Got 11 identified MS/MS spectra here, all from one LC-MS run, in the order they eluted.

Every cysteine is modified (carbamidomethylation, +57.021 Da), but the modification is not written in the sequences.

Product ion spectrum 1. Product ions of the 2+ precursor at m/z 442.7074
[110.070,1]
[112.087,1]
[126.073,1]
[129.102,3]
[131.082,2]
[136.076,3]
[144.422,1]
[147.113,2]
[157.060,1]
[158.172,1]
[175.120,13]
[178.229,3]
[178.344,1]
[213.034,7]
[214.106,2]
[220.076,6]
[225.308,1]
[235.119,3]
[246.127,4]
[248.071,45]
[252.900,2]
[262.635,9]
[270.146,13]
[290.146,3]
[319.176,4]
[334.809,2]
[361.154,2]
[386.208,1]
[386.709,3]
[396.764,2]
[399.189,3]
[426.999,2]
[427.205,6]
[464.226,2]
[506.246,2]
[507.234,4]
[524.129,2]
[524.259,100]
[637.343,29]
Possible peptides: {"SCLPHDR": "firm"}
Mods: only the fixed ones
Precursor mass error: +3.6 ppm
Bonds covered: 6 of 6
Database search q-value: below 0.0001
Peak assignments:
[110.070,1] Imm-H
[112.087,1] Imm-R-NH3
[126.073,1] unassigned
[129.102,3] unassigned
[131.082,2] unassigned
[136.076,3] unassigned
[144.422,1] unassigned
[147.113,2] unassigned
[157.060,1] unassigned
[158.172,1] unassigned
[175.120,13] y1+
[178.229,3] unassigned
[178.344,1] unassigned
[213.034,7] unassigned
[214.106,2] unassigned
[220.076,6] a2+
[225.308,1] unassigned
[235.119,3] int. PH
[246.127,4] unassigned
[248.071,45] b2+
[252.900,2] unassigned
[262.635,9] y4++
[270.146,13] unassigned
[290.146,3] y2+
[319.176,4] y5++
[334.809,2] unassigned
[361.154,2] b3+
[386.208,1] unassigned
[386.709,3] unassigned
[396.764,2] unassigned
[399.189,3] y6++
[426.999,2] unassigned
[427.205,6] y3+
[464.226,2] unassigned
[506.246,2] y4-H2O+
[507.234,4] y4-NH3+
[524.129,2] unassigned
[524.259,100] y4+
[637.343,29] y5+

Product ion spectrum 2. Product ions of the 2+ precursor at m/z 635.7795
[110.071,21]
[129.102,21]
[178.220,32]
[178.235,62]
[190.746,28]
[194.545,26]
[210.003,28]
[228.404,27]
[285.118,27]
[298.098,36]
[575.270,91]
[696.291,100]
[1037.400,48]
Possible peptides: {"HCNNGIPEDSK": "good"}
Mods: only the fixed ones
Precursor mass error: +2.9 ppm
Bonds covered: 3 of 10
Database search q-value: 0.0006
Peak assignments:
[110.071,21] Imm-H
[129.102,21] y1-H2O+
[178.220,32] unassigned
[178.235,62] unassigned
[190.746,28] unassigned
[194.545,26] unassigned
[210.003,28] unassigned
[228.404,27] unassigned
[285.118,27] unassigned
[298.098,36] b2+
[575.270,91] y5+
[696.291,100] b6+
[1037.400,48] b9+

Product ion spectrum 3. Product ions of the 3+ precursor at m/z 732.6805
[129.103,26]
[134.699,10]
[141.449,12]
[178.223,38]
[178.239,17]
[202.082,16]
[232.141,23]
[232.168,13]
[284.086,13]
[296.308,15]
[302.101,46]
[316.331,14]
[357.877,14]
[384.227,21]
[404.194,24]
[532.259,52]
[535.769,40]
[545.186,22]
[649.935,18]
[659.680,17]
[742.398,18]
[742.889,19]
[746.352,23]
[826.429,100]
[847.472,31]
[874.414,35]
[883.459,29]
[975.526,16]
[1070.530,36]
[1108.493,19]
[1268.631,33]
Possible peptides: {"(ac)-SGDENPASKPTPVQDVQGDGR": "good"}
Mods: acetylation on the N-terminus
Precursor mass error: +4.8 ppm
Bonds covered: 11 of 20
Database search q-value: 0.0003
Peak assignments:
[129.103,26] unassigned
[134.699,10] unassigned
[141.449,12] unassigned
[178.223,38] unassigned
[178.239,17] unassigned
[202.082,16] unassigned
[232.141,23] y2+
[232.168,13] unassigned
[284.086,13] b3-H2O+
[296.308,15] unassigned
[302.101,46] b3+
[316.331,14] unassigned
[357.877,14] unassigned
[384.227,21] int. PASK
[404.194,24] y4+
[532.259,52] y5+
[535.769,40] y10++
[545.186,22] b5+
[649.935,18] unassigned
[659.680,17] unassigned
[742.398,18] y14++
[742.889,19] unassigned
[746.352,23] y7+
[826.429,100] y16++
[847.472,31] unassigned
[874.414,35] y8+
[883.459,29] y17++
[975.526,16] unassigned
[1070.530,36] y10+
[1108.493,19] b11-H2O+
[1268.631,33] y12+

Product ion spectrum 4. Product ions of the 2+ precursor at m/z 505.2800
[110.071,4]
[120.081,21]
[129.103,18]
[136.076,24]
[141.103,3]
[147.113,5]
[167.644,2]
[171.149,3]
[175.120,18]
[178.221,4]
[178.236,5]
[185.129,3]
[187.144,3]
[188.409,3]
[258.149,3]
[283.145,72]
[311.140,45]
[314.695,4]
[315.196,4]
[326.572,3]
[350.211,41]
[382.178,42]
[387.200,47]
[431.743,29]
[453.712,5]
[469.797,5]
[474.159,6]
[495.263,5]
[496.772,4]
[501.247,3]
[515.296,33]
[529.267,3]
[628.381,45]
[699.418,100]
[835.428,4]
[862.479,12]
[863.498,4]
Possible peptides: {"FYALKPDR": "firm"}
Mods: none
Precursor mass error: +6.1 ppm
Bonds covered: 6 of 7
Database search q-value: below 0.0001
Peak assignments:
[110.071,4] unassigned
[120.081,21] Imm-F
[129.103,18] unassigned
[136.076,24] Imm-Y
[141.103,3] unassigned
[147.113,5] unassigned
[167.644,2] unassigned
[171.149,3] unassigned
[175.120,18] y1+
[178.221,4] unassigned
[178.236,5] unassigned
[185.129,3] int. AL
[187.144,3] unassigned
[188.409,3] unassigned
[258.149,3] y4++
[283.145,72] a2+
[311.140,45] b2+
[314.695,4] y5++
[315.196,4] unassigned
[326.572,3] unassigned
[350.211,41] y6++
[382.178,42] b3+
[387.200,47] y3+
[431.743,29] y7++
[453.712,5] unassigned
[469.797,5] unassigned
[474.159,6] unassigned
[495.263,5] b4+
[496.772,4] unassigned
[501.247,3] unassigned
[515.296,33] y4+
[529.267,3] unassigned
[628.381,45] y5+
[699.418,100] y6+
[835.428,4] unassigned
[862.479,12] y7+
[863.498,4] unassigned

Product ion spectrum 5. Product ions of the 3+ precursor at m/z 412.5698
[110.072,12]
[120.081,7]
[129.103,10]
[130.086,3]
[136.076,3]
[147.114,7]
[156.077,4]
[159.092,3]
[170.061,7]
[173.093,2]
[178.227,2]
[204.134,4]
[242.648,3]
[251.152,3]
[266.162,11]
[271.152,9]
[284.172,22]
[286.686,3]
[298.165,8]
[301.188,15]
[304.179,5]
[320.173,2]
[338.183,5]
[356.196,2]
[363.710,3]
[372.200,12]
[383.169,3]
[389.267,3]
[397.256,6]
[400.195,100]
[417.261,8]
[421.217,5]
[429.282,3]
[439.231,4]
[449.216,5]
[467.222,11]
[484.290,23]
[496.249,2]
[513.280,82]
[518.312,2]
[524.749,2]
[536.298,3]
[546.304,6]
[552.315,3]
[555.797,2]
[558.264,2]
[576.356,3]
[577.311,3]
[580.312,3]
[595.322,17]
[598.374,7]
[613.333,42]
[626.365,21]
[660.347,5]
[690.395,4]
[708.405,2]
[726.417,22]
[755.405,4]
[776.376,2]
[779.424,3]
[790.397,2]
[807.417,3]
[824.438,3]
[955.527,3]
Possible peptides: {"RFLENFKPGK": "good"}
Mods: none
Precursor mass error: +4.3 ppm
Bonds covered: 8 of 9
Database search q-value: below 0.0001
Peak assignments:
[110.072,12] unassigned
[120.081,7] Imm-F
[129.103,10] y1-H2O+
[130.086,3] y1-NH3+
[136.076,3] unassigned
[147.114,7] y1+
[156.077,4] unassigned
[159.092,3] unassigned
[170.061,7] unassigned
[173.093,2] unassigned
[178.227,2] unassigned
[204.134,4] y2+
[242.648,3] unassigned
[251.152,3] unassigned
[266.162,11] unassigned
[271.152,9] unassigned
[284.172,22] unassigned
[286.686,3] unassigned
[298.165,8] unassigned
[301.188,15] y3+
[304.179,5] b2+
[320.173,2] unassigned
[338.183,5] unassigned
[356.196,2] unassigned
[363.710,3] unassigned
[372.200,12] unassigned
[383.169,3] unassigned
[389.267,3] a3+
[397.256,6] unassigned
[400.195,100] unassigned
[417.261,8] b3+
[421.217,5] unassigned
[429.282,3] y4+
[439.231,4] unassigned
[449.216,5] unassigned
[467.222,11] unassigned
[484.290,23] unassigned
[496.249,2] unassigned
[513.280,82] unassigned
[518.312,2] a4+
[524.749,2] unassigned
[536.298,3] b9-H2O++
[546.304,6] b4+
[552.315,3] unassigned
[555.797,2] unassigned
[558.264,2] unassigned
[576.356,3] y5+
[577.311,3] unassigned
[580.312,3] unassigned
[595.322,17] unassigned
[598.374,7] unassigned
[613.333,42] unassigned
[626.365,21] unassigned
[660.347,5] b5+
[690.395,4] y6+
[708.405,2] unassigned
[726.417,22] unassigned
[755.405,4] unassigned
[776.376,2] unassigned
[779.424,3] a6+
[790.397,2] b6-NH3+
[807.417,3] b6+
[824.438,3] unassigned
[955.527,3] unassigned
Looks chimeric with: RNELLESLHK (3+), giving 271.152 b2+; 284.172 y2+; 397.256 y3+; 400.195 b3+; 484.290 y4+; 513.280 b4+; 613.333 y5+; 626.365 b5+; 726.417 y6+; 755.405 b6+; 955.527 b8+

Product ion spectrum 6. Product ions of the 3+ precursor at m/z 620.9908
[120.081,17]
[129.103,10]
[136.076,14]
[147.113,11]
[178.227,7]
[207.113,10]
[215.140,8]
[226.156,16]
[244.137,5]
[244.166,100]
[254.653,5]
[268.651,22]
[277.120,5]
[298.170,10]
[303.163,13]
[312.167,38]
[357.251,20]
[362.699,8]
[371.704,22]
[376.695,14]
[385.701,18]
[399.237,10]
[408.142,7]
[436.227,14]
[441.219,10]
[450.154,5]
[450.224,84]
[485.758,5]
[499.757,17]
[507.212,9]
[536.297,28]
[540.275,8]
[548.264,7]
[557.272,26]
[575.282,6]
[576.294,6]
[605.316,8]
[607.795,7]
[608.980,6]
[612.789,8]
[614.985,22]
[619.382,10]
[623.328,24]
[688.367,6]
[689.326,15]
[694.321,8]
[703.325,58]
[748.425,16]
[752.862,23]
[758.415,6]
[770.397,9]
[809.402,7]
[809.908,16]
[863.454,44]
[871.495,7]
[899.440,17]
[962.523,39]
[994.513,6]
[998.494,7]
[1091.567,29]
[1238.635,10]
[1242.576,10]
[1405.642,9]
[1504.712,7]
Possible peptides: {"RIEHSFEVDEYVLPK": "firm"}
Mods: none
Precursor mass error: +4.7 ppm
Bonds covered: 12 of 14
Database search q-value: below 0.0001
Peak assignments:
[120.081,17] Imm-F
[129.103,10] y1-H2O+
[136.076,14] Imm-Y
[147.113,11] y1+
[178.227,7] unassigned
[207.113,10] unassigned
[215.140,8] unassigned
[226.156,16] y2-H2O+
[244.137,5] unassigned
[244.166,100] y2+
[254.653,5] unassigned
[268.651,22] b4++
[277.120,5] int. FE
[298.170,10] unassigned
[303.163,13] b5-H2O++
[312.167,38] b5++
[357.251,20] y3+
[362.699,8] unassigned
[371.704,22] unassigned
[376.695,14] b6-H2O++
[385.701,18] b6++
[399.237,10] b3+
[408.142,7] int. DEY
[436.227,14] unassigned
[441.219,10] b7-H2O++
[450.154,5] unassigned
[450.224,84] b7++
[485.758,5] unassigned
[499.757,17] b8++
[507.212,9] int. VDEY
[536.297,28] b4+
[540.275,8] unassigned
[548.264,7] b9-H2O++
[557.272,26] b9++
[575.282,6] unassigned
[576.294,6] unassigned
[605.316,8] b5-H2O+
[607.795,7] unassigned
[608.980,6] unassigned
[612.789,8] b10-H2O++
[614.985,22] prec-H2O+++
[619.382,10] y5+
[623.328,24] b5+
[688.367,6] unassigned
[689.326,15] unassigned
[694.321,8] b11-H2O++
[703.325,58] b11++
[748.425,16] y6+
[752.862,23] b12++
[758.415,6] unassigned
[770.397,9] b6+
[809.402,7] b13++
[809.908,16] unassigned
[863.454,44] y7+
[871.495,7] unassigned
[899.440,17] b7+
[962.523,39] y8+
[994.513,6] unassigned
[998.494,7] unassigned
[1091.567,29] y9+
[1238.635,10] y10+
[1242.576,10] b10+
[1405.642,9] b11+
[1504.712,7] b12+

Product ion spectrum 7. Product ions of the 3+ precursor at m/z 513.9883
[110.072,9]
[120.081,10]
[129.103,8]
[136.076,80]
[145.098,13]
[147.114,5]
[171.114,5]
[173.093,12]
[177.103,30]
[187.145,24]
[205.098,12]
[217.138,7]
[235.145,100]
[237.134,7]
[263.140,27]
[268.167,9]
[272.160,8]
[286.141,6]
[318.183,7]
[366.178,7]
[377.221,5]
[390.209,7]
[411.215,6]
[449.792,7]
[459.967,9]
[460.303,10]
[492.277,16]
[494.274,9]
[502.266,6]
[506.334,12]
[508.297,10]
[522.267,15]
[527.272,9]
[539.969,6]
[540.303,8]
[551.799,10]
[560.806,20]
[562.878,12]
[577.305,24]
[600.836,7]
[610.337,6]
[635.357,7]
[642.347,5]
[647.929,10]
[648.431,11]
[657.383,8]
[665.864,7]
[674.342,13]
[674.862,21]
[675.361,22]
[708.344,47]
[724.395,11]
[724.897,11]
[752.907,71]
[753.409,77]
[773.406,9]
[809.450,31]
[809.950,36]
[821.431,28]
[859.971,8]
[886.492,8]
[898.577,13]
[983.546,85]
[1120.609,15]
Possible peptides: {"GSTGLIIGTALKPALK": "good"}
Mods: none
Precursor mass error: +2.3 ppm
Bonds covered: 5 of 15
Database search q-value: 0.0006
Peak assignments:
[110.072,9] unassigned
[120.081,10] unassigned
[129.103,8] y1-H2O+
[136.076,80] unassigned
[145.098,13] unassigned
[147.114,5] y1+
[171.114,5] unassigned
[173.093,12] unassigned
[177.103,30] unassigned
[187.145,24] unassigned
[205.098,12] unassigned
[217.138,7] unassigned
[235.145,100] unassigned
[237.134,7] unassigned
[263.140,27] unassigned
[268.167,9] unassigned
[272.160,8] unassigned
[286.141,6] unassigned
[318.183,7] unassigned
[366.178,7] unassigned
[377.221,5] unassigned
[390.209,7] unassigned
[411.215,6] unassigned
[449.792,7] y9++
[459.967,9] unassigned
[460.303,10] unassigned
[492.277,16] unassigned
[494.274,9] unassigned
[502.266,6] unassigned
[506.334,12] y10++
[508.297,10] unassigned
[522.267,15] unassigned
[527.272,9] unassigned
[539.969,6] unassigned
[540.303,8] unassigned
[551.799,10] unassigned
[560.806,20] unassigned
[562.878,12] y11++
[577.305,24] unassigned
[600.836,7] unassigned
[610.337,6] unassigned
[635.357,7] unassigned
[642.347,5] unassigned
[647.929,10] y13++
[648.431,11] y13++ 13C
[657.383,8] unassigned
[665.864,7] unassigned
[674.342,13] unassigned
[674.862,21] unassigned
[675.361,22] unassigned
[708.344,47] unassigned
[724.395,11] unassigned
[724.897,11] unassigned
[752.907,71] unassigned
[753.409,77] unassigned
[773.406,9] unassigned
[809.450,31] unassigned
[809.950,36] unassigned
[821.431,28] unassigned
[859.971,8] unassigned
[886.492,8] unassigned
[898.577,13] y9+
[983.546,85] unassigned
[1120.609,15] unassigned
Looks chimeric with: YVATLGVEVHPLVFHTNR (4+), giving 263.140 b2+; 390.209 y3+; 527.272 y4+; 674.342 y5+; 773.406 y6+; 886.492 y7+; 983.546 y8+; 1120.609 y9+

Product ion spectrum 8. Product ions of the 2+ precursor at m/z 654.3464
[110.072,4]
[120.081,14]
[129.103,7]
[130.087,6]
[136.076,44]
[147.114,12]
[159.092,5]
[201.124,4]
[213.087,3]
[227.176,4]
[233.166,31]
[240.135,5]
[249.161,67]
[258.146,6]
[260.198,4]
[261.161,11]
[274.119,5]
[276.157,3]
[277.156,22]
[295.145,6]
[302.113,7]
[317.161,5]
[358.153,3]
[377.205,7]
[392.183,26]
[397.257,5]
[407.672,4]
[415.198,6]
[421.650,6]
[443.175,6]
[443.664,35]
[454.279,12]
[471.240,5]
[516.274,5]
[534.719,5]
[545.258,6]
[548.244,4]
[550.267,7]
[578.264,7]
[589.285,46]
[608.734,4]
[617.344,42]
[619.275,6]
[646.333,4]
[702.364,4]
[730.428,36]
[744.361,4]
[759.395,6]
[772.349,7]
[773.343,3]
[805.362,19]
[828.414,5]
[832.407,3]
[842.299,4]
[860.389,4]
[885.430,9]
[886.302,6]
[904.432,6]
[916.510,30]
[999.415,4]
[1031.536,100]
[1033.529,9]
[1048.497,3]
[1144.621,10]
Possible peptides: {"YLDWIYGHIK": "firm"}
Mods: none
Precursor mass error: +5.5 ppm
Bonds covered: 9 of 9
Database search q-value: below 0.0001
Peak assignments:
[110.072,4] Imm-H
[120.081,14] unassigned
[129.103,7] y1-H2O+
[130.087,6] y1-NH3+
[136.076,44] Imm-Y
[147.114,12] y1+
[159.092,5] Imm-W
[201.124,4] unassigned
[213.087,3] unassigned
[227.176,4] unassigned
[233.166,31] unassigned
[240.135,5] unassigned
[249.161,67] a2+
[258.146,6] unassigned
[260.198,4] y2+
[261.161,11] unassigned
[274.119,5] int. DW-CO
[276.157,3] unassigned
[277.156,22] b2+
[295.145,6] unassigned
[302.113,7] int. DW
[317.161,5] unassigned
[358.153,3] int. YGH
[377.205,7] unassigned
[392.183,26] b3+
[397.257,5] y3+
[407.672,4] unassigned
[415.198,6] int. LDW
[421.650,6] unassigned
[443.175,6] unassigned
[443.664,35] unassigned
[454.279,12] y4+
[471.240,5] int. IYGH
[516.274,5] y8++
[534.719,5] unassigned
[545.258,6] unassigned
[548.244,4] unassigned
[550.267,7] a4+
[578.264,7] b4+
[589.285,46] unassigned
[608.734,4] unassigned
[617.344,42] y5+
[619.275,6] unassigned
[646.333,4] unassigned
[702.364,4] unassigned
[730.428,36] y6+
[744.361,4] unassigned
[759.395,6] unassigned
[772.349,7] unassigned
[773.343,3] unassigned
[805.362,19] unassigned
[828.414,5] unassigned
[832.407,3] unassigned
[842.299,4] unassigned
[860.389,4] unassigned
[885.430,9] unassigned
[886.302,6] unassigned
[904.432,6] unassigned
[916.510,30] y7+
[999.415,4] unassigned
[1031.536,100] y8+
[1033.529,9] unassigned
[1048.497,3] b8+
[1144.621,10] y9+

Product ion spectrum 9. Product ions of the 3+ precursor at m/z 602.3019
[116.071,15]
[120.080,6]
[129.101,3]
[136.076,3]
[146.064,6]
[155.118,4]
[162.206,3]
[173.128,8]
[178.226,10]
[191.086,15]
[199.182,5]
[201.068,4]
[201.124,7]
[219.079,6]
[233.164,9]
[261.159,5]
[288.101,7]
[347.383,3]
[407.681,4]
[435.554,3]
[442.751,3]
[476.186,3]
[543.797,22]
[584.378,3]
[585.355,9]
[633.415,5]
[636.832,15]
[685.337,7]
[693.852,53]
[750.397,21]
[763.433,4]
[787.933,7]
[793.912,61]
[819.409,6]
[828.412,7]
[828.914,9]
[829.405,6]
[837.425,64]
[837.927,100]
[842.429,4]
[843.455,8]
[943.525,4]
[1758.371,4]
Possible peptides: {"MSSINADFAFNLYRR": "good"}
Mods: none
Precursor mass error: +6.2 ppm
Bonds covered: 6 of 14
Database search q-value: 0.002
Peak assignments:
[116.071,15] unassigned
[120.080,6] Imm-F
[129.101,3] unassigned
[136.076,3] Imm-Y
[146.064,6] unassigned
[155.118,4] unassigned
[162.206,3] unassigned
[173.128,8] int. SI-CO
[178.226,10] unassigned
[191.086,15] a2+
[199.182,5] unassigned
[201.068,4] b2-H2O+
[201.124,7] int. SI
[219.079,6] b2+
[233.164,9] unassigned
[261.159,5] unassigned
[288.101,7] b3-H2O+
[347.383,3] unassigned
[407.681,4] unassigned
[435.554,3] unassigned
[442.751,3] unassigned
[476.186,3] unassigned
[543.797,22] y8++
[584.378,3] unassigned
[585.355,9] unassigned
[633.415,5] unassigned
[636.832,15] y10++
[685.337,7] y11-NH3++
[693.852,53] y11++
[750.397,21] y12++
[763.433,4] unassigned
[787.933,7] unassigned
[793.912,61] y13++
[819.409,6] unassigned
[828.412,7] y14-H2O++
[828.914,9] y14-NH3++
[829.405,6] unassigned
[837.425,64] y14++
[837.927,100] y14++ 13C
[842.429,4] unassigned
[843.455,8] unassigned
[943.525,4] unassigned
[1758.371,4] unassigned

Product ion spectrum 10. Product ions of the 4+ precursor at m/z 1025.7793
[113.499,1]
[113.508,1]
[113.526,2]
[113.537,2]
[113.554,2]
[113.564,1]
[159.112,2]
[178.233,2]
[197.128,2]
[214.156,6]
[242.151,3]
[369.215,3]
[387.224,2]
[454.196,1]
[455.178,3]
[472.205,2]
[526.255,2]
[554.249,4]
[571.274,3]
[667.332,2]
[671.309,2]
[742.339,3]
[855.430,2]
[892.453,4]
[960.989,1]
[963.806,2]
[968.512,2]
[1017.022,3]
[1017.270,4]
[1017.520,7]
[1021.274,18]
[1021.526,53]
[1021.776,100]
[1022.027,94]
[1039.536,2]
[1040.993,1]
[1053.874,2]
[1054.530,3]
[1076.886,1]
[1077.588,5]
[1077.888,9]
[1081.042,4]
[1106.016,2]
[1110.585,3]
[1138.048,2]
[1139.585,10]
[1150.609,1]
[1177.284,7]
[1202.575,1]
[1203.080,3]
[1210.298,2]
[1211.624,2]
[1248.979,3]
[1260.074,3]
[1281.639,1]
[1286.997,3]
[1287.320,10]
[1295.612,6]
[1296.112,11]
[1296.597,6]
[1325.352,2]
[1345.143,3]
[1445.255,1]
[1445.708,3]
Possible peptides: {"QIDDVLSVASVRPAVLQVECHPYLAQNELIAHCQAR": "good"}
Mods: only the fixed ones
Precursor mass error: +3.6 ppm
Bonds covered: 14 of 35
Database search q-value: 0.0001
Peak assignments:
[113.499,1] unassigned
[113.508,1] unassigned
[113.526,2] unassigned
[113.537,2] unassigned
[113.554,2] unassigned
[113.564,1] unassigned
[159.112,2] unassigned
[178.233,2] unassigned
[197.128,2] unassigned
[214.156,6] a2+
[242.151,3] b2+
[369.215,3] unassigned
[387.224,2] unassigned
[454.196,1] b4-H2O+
[455.178,3] b4-NH3+
[472.205,2] b4+
[526.255,2] unassigned
[554.249,4] b5-NH3+
[571.274,3] b5+
[667.332,2] b6-NH3+
[671.309,2] y5+
[742.339,3] y6+
[855.430,2] y7+
[892.453,4] y15++
[960.989,1] y16++
[963.806,2] unassigned
[968.512,2] y8+
[1017.022,3] unassigned
[1017.270,4] unassigned
[1017.520,7] unassigned
[1021.274,18] prec-H2O++++
[1021.526,53] prec-NH3++++
[1021.776,100] prec-NH3++++ 13C
[1022.027,94] prec-NH3++++ 13C2
[1039.536,2] unassigned
[1040.993,1] y17++
[1053.874,2] y27+++
[1054.530,3] unassigned
[1076.886,1] unassigned
[1077.588,5] unassigned
[1077.888,9] unassigned
[1081.042,4] unassigned
[1106.016,2] unassigned
[1110.585,3] y29+++
[1138.048,2] unassigned
[1139.585,10] y30+++
[1150.609,1] unassigned
[1177.284,7] y31+++
[1202.575,1] unassigned
[1203.080,3] unassigned
[1210.298,2] y32+++
[1211.624,2] unassigned
[1248.979,3] unassigned
[1260.074,3] unassigned
[1281.639,1] unassigned
[1286.997,3] y34+++
[1287.320,10] y34+++ 13C
[1295.612,6] unassigned
[1296.112,11] unassigned
[1296.597,6] unassigned
[1325.352,2] unassigned
[1345.143,3] unassigned
[1445.255,1] b26++
[1445.708,3] unassigned

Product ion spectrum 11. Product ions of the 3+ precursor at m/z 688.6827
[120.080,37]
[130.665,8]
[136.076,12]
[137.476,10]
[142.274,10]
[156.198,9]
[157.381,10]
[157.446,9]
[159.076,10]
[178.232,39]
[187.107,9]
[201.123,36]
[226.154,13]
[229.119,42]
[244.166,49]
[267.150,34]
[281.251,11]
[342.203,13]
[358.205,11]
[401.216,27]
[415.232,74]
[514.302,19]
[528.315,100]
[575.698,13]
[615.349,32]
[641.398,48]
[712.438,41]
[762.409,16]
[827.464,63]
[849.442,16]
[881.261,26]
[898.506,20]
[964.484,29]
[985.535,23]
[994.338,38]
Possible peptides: {"DLLPDNGVYIDSFTLPER": "good"}
Mods: none
Precursor mass error: +2.5 ppm
Bonds covered: 8 of 17
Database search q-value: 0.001
Peak assignments:
[120.080,37] Imm-F
[130.665,8] unassigned
[136.076,12] Imm-Y
[137.476,10] unassigned
[142.274,10] unassigned
[156.198,9] unassigned
[157.381,10] unassigned
[157.446,9] unassigned
[159.076,10] unassigned
[178.232,39] unassigned
[187.107,9] unassigned
[201.123,36] a2+
[226.154,13] unassigned
[229.119,42] b2+
[244.166,49] unassigned
[267.150,34] unassigned
[281.251,11] unassigned
[342.203,13] b3+
[358.205,11] unassigned
[401.216,27] y3+
[415.232,74] unassigned
[514.302,19] y4+
[528.315,100] unassigned
[575.698,13] unassigned
[615.349,32] y5+
[641.398,48] unassigned
[712.438,41] unassigned
[762.409,16] y6+
[827.464,63] unassigned
[849.442,16] y7+
[881.261,26] unassigned
[898.506,20] unassigned
[964.484,29] y8+
[985.535,23] unassigned
[994.338,38] unassigned

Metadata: Proteins were digested with trypsin. The measurements used Orbitrap Fusion Lumos as the mass spectrometer and HCD for fragmentation.